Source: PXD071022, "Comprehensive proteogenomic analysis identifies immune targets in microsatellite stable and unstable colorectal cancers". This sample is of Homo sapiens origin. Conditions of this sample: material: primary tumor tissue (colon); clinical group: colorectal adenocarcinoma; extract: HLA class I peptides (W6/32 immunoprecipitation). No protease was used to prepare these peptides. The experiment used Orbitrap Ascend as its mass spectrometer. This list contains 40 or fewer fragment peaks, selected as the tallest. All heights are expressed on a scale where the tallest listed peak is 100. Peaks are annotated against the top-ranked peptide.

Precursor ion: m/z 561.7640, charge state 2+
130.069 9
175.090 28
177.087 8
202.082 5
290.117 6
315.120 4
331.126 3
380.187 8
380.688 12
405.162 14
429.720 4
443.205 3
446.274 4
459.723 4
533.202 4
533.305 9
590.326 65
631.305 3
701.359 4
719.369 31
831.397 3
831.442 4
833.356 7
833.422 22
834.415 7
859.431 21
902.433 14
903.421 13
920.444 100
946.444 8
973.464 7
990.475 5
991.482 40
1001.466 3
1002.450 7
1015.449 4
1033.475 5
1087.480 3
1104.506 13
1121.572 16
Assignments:
y2 +SA 177.087
y4 +RI 446.274
y5 +S 533.305
y6 +G 590.326
y7 +E 719.369
y9 +SN 920.444
y10 +A 991.482
b3 +MAS 290.117
b5 +NE 533.202
b8 +GSR 833.356
b9 +I 946.444
b10 +S 1033.475
y7-18 701.359
y9-18 902.433
y9-17 903.421
y10-18 973.464
a2 175.090
int. SN 202.082
int. SNE 331.126
Match: MASNEGSRISA 0.99
Chemical formula: C43H75N15O18S
Bond coverage: 10 of 10
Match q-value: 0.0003
Protein: RNA-binding protein 10 (RBM10, P98175)
Location: 389-399
Observed mass: 1121.513 Da
Order taken from the database: none